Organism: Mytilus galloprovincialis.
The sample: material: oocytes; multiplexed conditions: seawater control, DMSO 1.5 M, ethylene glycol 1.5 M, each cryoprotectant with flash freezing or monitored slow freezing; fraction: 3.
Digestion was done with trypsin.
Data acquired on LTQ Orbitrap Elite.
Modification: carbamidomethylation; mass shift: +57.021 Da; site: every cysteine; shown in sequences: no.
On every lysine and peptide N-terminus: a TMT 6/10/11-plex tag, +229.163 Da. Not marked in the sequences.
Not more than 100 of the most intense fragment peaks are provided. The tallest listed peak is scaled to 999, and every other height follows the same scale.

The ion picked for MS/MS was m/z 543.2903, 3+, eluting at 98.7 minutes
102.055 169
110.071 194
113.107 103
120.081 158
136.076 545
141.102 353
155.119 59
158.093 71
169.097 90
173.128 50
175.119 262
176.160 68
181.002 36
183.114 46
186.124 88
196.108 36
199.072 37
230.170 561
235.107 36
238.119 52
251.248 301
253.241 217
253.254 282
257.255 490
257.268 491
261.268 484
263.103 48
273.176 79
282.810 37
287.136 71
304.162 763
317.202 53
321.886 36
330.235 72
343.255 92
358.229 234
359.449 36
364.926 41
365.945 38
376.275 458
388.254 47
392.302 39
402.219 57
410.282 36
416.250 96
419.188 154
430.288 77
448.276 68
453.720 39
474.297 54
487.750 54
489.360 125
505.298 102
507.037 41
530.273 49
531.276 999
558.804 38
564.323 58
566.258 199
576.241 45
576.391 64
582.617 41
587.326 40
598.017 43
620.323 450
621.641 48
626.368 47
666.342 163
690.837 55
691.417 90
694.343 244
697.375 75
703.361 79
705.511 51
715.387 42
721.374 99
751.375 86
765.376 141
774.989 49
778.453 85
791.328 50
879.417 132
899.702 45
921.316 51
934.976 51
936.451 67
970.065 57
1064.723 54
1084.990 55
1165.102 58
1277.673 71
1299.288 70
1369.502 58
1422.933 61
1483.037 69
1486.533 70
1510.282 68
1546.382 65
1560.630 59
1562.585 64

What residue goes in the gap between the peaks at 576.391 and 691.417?
The peaks are 115.026 apart, matching aspartate (D) with residue mass 115.027.

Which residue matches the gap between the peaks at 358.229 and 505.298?
Here the gap is 147.069, a match for phenylalanine (F) with its residue mass of 147.068.

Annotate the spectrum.
376.275 y1 +K | 489.360 y2 +L | 576.391 y3 +S | 691.417 y4 +D | 778.453 y5 +S | 358.229 b1 +Q | 505.298 b2 +F | 620.323 b3 +D | 721.374 b4 +T | 703.361 b4-H2O | 330.235 a1 | 102.055 imm E | 120.081 imm F | 230.170 whole tag

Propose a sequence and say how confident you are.
* QFDTESDSLK, 99%

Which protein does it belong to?
Vitellogenin domain-containing protein (MGAL_10B076141, A0A8B6HLJ4), residues 730 to 739 (shared; other genes: 1).